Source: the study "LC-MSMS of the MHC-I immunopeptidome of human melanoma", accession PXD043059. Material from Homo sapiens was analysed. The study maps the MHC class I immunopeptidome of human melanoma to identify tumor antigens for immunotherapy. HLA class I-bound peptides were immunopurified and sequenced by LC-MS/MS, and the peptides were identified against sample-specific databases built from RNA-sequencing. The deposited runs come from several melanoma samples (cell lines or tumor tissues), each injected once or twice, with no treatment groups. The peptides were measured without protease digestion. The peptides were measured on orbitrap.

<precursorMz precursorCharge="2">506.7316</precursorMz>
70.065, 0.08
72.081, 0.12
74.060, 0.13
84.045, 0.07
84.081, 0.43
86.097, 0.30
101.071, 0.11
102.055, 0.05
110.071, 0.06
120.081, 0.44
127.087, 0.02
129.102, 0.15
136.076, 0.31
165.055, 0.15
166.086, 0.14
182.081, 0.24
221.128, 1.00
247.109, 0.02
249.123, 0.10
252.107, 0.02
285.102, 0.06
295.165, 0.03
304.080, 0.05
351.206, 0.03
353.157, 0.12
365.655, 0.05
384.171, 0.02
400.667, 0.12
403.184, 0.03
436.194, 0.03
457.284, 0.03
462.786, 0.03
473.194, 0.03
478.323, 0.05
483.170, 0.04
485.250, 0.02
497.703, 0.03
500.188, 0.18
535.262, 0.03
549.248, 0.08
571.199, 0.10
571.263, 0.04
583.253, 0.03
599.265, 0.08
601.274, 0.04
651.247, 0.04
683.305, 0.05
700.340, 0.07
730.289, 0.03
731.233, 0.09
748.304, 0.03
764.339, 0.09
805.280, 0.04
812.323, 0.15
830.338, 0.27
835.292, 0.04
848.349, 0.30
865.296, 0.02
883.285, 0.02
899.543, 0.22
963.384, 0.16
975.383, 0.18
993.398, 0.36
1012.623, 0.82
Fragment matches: 166.086 (y1) | 549.248 (y4) | 764.339 (y6) | 249.123 (b2) | 601.274 (b5) | 748.304 (b6) | 485.250 (y4-CH4SO) | 700.340 (y6-CH4SO) | 365.655 (b6-H2O++) | 74.060 (a1) | 221.128 (a2) | 353.157 (internal TNH) | 384.171 (internal HM[Oxidation]V) | 500.188 (internal TNHM[Oxidation]) | 72.081 (imm V) | 110.071 (imm H) | 120.081 (imm F)
What it could be: {"TFTNHM[Oxidation]VF": "firm"}
PTMs: oxidation on M6; Chemical formula: C46H65N11O13S; Calculated monoisotopic mass: 1011.4484 Da; Precursor mass error: +0.2 ppm; Share of listed intensity explained: 33%; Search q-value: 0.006; Protein: Coatomer subunit gamma-1 (COPG1, Q9Y678); Taxon: Homo sapiens; Neutral mass: 1011.449 Da